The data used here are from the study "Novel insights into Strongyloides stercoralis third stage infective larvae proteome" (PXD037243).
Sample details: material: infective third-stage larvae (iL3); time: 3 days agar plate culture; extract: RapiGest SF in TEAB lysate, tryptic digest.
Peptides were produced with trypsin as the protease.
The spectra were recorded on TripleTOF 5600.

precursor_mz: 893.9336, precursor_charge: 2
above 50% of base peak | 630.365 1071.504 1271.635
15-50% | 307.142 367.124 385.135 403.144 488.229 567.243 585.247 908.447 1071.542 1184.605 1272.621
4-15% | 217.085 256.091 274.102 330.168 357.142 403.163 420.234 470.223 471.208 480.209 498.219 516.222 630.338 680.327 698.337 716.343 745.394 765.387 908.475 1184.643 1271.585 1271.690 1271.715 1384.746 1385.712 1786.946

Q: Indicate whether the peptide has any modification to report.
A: Yes. What should be reported: carbamidomethylation on C14.

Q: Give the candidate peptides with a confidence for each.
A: EGSEISIYYDPLIC[Carbamidomethyl]K (0.99)

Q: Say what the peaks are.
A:
1271.64 → y10
1071.50 → y8
630.37 → y5
1184.61 → y9
307.14 → y2
908.45 → y7
385.14 → b4-H2O
403.14 → b4
585.25 → b6-H2O
498.22 → b5-H2O
516.22 → b5
745.39 → y6
256.09 → b3-H2O
698.34 → b7-H2O
716.34 → b7
420.23 → y3
274.10 → b3

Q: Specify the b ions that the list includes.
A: b3, b4, b5 and b7.

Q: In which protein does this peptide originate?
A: Propionyl-CoA carboxylase alpha chain, mitochondrial (A0A0K0ER14), residues 431 to 445.

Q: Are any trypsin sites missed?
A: There are none.

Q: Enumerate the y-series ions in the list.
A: y2, y3, y5, y6, y7, y8, y9 and y10.